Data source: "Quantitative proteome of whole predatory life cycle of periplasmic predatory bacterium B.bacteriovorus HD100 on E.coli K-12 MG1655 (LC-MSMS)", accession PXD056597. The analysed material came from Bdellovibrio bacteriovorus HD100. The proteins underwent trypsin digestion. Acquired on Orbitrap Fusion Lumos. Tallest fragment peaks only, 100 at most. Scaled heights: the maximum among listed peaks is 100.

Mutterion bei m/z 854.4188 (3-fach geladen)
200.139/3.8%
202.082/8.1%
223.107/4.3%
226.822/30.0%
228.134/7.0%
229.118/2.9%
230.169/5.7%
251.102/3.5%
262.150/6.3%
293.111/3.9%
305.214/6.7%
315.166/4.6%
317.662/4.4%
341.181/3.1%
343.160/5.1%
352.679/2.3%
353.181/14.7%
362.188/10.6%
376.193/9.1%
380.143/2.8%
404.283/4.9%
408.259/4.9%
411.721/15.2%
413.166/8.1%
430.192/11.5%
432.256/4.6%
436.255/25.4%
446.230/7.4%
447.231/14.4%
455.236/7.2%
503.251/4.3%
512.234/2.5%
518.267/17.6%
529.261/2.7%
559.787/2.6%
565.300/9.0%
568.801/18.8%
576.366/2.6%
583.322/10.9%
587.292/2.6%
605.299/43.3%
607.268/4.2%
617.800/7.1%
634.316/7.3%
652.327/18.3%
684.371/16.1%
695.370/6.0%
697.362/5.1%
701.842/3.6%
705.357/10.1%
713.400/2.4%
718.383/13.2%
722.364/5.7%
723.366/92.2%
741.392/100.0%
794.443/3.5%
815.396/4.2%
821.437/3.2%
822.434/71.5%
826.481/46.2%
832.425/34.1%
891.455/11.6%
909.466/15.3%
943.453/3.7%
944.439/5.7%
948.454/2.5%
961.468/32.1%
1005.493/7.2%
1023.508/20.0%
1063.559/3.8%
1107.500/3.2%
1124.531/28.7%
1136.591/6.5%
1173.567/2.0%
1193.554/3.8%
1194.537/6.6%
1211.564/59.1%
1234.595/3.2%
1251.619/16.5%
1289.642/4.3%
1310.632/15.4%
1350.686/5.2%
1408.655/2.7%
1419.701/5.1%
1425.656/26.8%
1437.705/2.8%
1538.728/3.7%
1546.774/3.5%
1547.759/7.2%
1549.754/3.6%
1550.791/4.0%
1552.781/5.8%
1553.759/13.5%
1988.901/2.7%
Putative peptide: [TMTpro]-MESAVSNLDVSYENLSAANSR
Estimated probability: 99%
Elemental formula: C100[13C]7H174N28[15N]2O40S | Matched intensity: 64% | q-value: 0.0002 | Precursor neutral mass: 2560.235 Da
Annotated peaks:
mz,ion
723.366,b4
822.434,b5
1211.564,y11
605.299,y6
832.425,y8
961.468,y9
1124.531,y10
1425.656,y13
436.255,b1
1023.508,b7
652.327,b3
518.267,y5
1251.619,b9
1310.632,y12
909.466,b6
447.231,y4
718.383,y7
891.455,b6-H2O
430.192,SNLD internal
705.357,b4-H2O
376.193,y3
565.300,b2
202.082,SN internal
634.316,b3-H2O
1005.493,b7-H2O
228.134,NL internal
305.214,cleaved tag
1194.537,y11-NH3
1136.591,b8
262.150,y2
695.370,a4
944.439,y9-NH3
1350.686,b10
1419.701,b11-H2O
343.160,NLD internal
408.259,a1
315.166,SNL internal
223.107,SY-CO internal
815.396,y8-NH3
293.111,YE internal
200.139,NL-CO internal
1193.554,y11-H2O
1538.728,y14
943.453,y9-H2O
794.443,a5
251.102,SY internal
1107.500,y10-NH3
1234.595,b9-NH3
229.118,LD internal
380.143,SYE internal
587.292,y6-H2O